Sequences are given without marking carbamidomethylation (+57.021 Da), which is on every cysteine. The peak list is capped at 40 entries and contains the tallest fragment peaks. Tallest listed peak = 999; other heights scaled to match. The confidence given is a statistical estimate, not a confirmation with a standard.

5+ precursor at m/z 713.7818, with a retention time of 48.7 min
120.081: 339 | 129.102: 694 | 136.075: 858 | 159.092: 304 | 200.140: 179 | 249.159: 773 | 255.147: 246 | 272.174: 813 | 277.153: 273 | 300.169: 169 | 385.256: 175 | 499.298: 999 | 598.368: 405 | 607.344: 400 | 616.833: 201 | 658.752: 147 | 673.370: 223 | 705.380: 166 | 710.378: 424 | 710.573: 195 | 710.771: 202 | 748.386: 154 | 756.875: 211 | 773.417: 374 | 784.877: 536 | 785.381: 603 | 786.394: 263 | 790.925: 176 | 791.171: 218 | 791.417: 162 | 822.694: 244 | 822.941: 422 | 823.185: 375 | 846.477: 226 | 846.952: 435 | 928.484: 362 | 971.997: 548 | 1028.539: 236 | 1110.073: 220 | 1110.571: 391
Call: YLKEVDKNNKLYLSYFNWRKDFTVNLPR with an M+1 precursor [90%]
Chemical formula: C167H251N43O44 | Calculated mass: 3562.8725 Da | Backbone bonds with an ion: 14 of 27 | Protein match: 4-galactosyl-N-acetylglucosaminide 3-alpha-L-fucosyltransferase 9 (FUT9, Q9Y231) | Location: 301-328 | Organism: Homo sapiens | Stretches of unproven order: Y1-L2, K3-D6, K7-K10, N17-D21, F22-T23, P27-R28
Fragment assignments:
120.081: 339 "imm F" | 129.102: 694 "n/a" | 136.075: 858 "imm Y" | 159.092: 304 "imm W" | 200.140: 179 "n/a" | 249.159: 773 "a2" | 255.147: 246 "y2-NH3" | 272.174: 813 "y2" | 277.153: 273 "b2" | 300.169: 169 "n/a" | 385.256: 175 "y3" | 499.298: 999 "y4" | 598.368: 405 "y5" | 607.344: 400 "n/a" | 616.833: 201 "b10++" | 658.752: 147 "n/a" | 673.370: 223 "b11++" | 705.380: 166 "n/a" | 710.378: 424 "n/a" | 710.573: 195 "n/a" | 710.771: 202 "n/a" | 748.386: 154 "b6" | 756.875: 211 "n/a" | 773.417: 374 "y12++" | 784.877: 536 "n/a" | 785.381: 603 "n/a" | 786.394: 263 "n/a" | 790.925: 176 "n/a" | 791.171: 218 "n/a" | 791.417: 162 "n/a" | 822.694: 244 "n/a" | 822.941: 422 "n/a" | 823.185: 375 "n/a" | 846.477: 226 "y7" | 846.952: 435 "y13++" | 928.484: 362 "y14++" | 971.997: 548 "y15++" | 1028.539: 236 "y16++" | 1110.073: 220 "y17++" | 1110.571: 391 "y17++ iso1"

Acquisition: Organism(s): Homo sapiens. Protease for the digest: trypsin. Fragmentation = HCD.